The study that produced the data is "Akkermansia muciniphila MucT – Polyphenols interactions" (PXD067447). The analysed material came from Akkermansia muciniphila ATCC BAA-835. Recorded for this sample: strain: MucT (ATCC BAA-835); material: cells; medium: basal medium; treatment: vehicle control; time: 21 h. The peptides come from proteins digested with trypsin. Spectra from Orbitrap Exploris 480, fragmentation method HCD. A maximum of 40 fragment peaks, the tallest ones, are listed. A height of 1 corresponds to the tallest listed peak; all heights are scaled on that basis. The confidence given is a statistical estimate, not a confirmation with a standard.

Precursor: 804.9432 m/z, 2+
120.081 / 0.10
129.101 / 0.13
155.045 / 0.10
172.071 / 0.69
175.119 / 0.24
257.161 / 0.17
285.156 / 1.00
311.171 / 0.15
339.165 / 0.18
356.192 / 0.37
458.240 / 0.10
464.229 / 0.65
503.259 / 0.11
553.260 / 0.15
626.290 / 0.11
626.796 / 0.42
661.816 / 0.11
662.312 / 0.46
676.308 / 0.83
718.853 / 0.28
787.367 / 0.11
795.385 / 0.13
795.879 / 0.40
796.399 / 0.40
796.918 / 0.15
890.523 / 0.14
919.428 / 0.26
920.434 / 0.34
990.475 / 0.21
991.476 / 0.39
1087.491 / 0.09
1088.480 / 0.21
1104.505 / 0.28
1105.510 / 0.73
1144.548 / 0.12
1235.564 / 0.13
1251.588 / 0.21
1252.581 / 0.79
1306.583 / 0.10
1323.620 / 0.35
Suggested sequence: VANMFRPTHPAVIR
Chance of being right: 0.60
Precursor neutral mass: 1607.872 Da
Fragment matches: 285.156 b3, 175.119 y1, 257.161 a3, 890.523 y8, 120.081 imm(F)
Probable co-eluting peptide: GNLAFNADKPDGTMR [z=2] - 172.071 b2, 356.192 b4, 464.229 y4, 503.259 b5, 676.308 y6, 919.428 y8, 1104.505 y10